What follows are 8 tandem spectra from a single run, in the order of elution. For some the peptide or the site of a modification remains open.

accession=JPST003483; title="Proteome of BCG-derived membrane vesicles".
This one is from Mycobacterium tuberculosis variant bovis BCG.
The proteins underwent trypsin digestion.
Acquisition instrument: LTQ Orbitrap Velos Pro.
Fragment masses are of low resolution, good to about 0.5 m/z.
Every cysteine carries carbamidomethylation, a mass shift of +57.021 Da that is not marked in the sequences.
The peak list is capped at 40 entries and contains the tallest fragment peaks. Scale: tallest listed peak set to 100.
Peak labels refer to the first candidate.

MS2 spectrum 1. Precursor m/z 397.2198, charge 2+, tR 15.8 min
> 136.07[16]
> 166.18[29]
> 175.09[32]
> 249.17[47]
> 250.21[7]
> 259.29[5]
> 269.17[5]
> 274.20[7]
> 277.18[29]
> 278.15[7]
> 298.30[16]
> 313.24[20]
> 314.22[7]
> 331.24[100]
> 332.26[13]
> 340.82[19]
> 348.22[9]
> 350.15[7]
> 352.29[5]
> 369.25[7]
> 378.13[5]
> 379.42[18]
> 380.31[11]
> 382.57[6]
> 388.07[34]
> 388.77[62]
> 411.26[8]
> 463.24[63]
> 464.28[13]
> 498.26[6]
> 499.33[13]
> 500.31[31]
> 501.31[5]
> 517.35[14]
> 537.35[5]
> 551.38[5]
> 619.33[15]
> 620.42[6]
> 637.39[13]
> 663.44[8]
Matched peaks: no ion series assigned
Candidate sequences: none found

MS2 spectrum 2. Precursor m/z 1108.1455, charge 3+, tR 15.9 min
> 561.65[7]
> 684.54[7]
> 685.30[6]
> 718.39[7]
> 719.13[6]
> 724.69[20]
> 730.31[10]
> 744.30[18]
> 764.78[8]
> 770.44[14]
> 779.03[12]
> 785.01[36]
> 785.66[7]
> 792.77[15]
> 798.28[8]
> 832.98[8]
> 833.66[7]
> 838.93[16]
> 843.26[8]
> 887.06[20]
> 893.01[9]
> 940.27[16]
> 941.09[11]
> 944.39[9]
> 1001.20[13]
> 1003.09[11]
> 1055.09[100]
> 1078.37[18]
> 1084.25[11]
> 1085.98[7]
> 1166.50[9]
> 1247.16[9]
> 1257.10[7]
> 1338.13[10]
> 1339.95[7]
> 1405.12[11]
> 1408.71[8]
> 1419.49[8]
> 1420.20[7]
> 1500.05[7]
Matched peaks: no ion series assigned
Candidate sequences: no reliable match

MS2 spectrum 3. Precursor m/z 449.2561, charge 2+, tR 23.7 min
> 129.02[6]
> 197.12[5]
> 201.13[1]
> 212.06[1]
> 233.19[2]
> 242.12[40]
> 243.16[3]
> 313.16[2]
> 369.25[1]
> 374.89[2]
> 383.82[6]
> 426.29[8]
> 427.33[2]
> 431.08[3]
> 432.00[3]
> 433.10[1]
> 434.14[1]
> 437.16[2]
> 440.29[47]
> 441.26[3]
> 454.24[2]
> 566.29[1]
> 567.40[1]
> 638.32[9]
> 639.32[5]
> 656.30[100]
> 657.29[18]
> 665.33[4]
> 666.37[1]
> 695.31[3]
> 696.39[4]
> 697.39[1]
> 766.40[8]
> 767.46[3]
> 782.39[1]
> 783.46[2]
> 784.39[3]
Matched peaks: no ion series assigned
Candidate sequences: not identified

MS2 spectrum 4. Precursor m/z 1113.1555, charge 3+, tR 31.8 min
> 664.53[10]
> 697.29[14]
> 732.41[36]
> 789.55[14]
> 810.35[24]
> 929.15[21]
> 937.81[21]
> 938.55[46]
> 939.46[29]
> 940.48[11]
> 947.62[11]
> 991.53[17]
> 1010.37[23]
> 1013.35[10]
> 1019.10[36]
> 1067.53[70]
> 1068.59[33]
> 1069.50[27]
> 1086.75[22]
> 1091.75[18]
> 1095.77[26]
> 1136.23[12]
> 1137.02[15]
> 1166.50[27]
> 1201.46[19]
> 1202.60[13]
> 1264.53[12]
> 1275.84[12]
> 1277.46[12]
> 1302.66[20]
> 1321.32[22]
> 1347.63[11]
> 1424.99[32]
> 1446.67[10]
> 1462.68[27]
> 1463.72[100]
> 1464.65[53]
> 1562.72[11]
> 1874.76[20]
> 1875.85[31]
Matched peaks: y5 at 697.29, y6 at 810.35, y8 at 1010.37, y9 at 1067.53, y10 at 1166.50, y13 at 1463.72, y17 at 1875.85, y17++ at 938.55, y26++ at 1424.99, b12 at 1201.46, b13 at 1302.66, b14 at 1462.68, b18 at 1874.76, b18++ at 937.81, b21++ at 1086.75, b22++ at 1136.23, b25++ at 1264.53, b26++ at 1321.32, y11-H2O at 1277.46, y13-NH3 at 1446.67, b18-H2O++ at 929.15, y9 iso1 at 1068.59, b12 iso1 at 1202.60, y13 iso1 at 1464.65
Candidate sequences:
1. MTDAAGNKPESVTCPSDLPAEVGAELNCEM[Oxidation]K, probability 0.90
Calculated mass: 3336.4618 Da

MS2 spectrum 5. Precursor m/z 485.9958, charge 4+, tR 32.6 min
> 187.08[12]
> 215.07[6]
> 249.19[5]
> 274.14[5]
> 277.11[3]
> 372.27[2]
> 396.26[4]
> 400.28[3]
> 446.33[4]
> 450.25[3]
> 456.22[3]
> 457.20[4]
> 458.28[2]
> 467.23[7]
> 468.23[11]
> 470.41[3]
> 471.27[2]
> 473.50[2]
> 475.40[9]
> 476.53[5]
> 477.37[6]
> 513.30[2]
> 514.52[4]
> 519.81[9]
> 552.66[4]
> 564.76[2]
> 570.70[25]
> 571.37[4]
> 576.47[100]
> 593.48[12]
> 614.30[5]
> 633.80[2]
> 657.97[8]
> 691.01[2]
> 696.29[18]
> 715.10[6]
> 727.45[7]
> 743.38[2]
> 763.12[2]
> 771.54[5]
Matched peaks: y2 at 274.14, y8++ at 519.81, y9++ at 593.48, y10++ at 657.97, y12++ at 771.54, y14+++ at 576.47, b2 at 215.07, b4 at 400.28, b5 at 513.30, b12+++ at 475.40, a2 at 187.08, y14-H2O+++ or y14-NH3+++ at 570.70
Candidate sequences:
1. TLANLNEFFVHHEDVR, probability 0.99
Calculated mass: 1939.9541 Da

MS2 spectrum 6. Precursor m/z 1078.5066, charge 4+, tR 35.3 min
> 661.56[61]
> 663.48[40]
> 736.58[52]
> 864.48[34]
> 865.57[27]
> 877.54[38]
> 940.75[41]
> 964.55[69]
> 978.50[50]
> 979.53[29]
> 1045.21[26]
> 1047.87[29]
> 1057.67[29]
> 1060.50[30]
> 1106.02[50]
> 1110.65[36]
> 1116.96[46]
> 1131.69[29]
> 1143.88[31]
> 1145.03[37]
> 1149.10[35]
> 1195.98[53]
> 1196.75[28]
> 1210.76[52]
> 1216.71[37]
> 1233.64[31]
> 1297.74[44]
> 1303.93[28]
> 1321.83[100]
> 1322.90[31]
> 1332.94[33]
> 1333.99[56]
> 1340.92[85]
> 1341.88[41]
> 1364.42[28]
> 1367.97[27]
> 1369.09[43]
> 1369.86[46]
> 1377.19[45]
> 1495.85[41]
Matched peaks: no ion series assigned
Candidate sequences: no confident match

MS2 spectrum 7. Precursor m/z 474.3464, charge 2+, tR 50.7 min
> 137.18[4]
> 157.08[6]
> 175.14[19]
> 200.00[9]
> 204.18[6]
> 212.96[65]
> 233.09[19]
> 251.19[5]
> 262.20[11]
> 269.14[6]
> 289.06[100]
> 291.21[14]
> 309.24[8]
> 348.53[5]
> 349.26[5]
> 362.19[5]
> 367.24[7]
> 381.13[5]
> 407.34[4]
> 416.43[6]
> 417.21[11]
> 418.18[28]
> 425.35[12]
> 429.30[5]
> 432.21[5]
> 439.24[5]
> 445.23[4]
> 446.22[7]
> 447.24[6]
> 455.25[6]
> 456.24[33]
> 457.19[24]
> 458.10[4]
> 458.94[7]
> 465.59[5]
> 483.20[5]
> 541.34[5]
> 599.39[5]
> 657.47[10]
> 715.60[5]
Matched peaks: no ion series assigned
Candidate sequences: not identified

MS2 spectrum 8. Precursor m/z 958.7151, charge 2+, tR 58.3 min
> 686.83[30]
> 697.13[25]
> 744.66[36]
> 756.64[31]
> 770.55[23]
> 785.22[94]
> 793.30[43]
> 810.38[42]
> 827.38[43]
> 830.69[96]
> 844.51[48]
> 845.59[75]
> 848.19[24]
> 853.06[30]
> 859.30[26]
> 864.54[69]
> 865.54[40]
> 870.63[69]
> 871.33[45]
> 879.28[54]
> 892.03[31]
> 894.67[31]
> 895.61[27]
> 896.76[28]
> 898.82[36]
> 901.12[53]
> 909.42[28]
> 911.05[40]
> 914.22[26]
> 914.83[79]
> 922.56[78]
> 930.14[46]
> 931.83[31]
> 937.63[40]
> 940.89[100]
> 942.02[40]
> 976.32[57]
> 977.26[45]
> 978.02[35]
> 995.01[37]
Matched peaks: no ion series assigned
Candidate sequences: unknown